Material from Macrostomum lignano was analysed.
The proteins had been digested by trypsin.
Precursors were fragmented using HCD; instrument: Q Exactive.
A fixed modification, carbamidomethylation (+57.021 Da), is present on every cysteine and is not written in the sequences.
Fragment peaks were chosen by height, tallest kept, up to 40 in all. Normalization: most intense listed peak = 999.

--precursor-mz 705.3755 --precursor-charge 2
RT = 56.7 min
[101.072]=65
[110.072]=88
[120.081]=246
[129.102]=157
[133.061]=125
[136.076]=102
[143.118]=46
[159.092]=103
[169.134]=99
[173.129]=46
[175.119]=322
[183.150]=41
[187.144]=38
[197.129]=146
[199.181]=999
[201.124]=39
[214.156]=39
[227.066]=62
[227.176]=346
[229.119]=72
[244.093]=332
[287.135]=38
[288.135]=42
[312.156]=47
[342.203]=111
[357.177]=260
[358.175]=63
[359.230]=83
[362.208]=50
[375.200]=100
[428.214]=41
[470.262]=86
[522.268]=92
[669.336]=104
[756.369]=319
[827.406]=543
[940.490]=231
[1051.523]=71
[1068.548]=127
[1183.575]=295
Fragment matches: a2+ at 199.18, y7+ at 827.41, b2+ at 227.18, int DQ at 244.09, y1+ at 175.12, y6+ at 756.37, y10+ at 1183.58, int IDQ at 357.18, imm. F at 120.08, y8+ at 940.49, y9+ at 1068.55, b3+ at 342.20, y5+ at 669.34, y3+ at 375.20, y4+ at 522.27, b4+ at 470.26, int ID at 229.12, y9-NH3+ at 1051.52, imm. Q at 101.07, y3-NH3+ at 358.18, int DQLA at 428.21, int ID-CO at 201.12, y2-NH3+ at 287.14
Suggested sequence: LIDQLASFFAER
Reliability: confident
Modified residues: none
Precursor error: +1.0 ppm
Bond coverage: 9 of 11
Precursor neutral mass: 1408.736 Da
Stretches of unproven order: A10-E11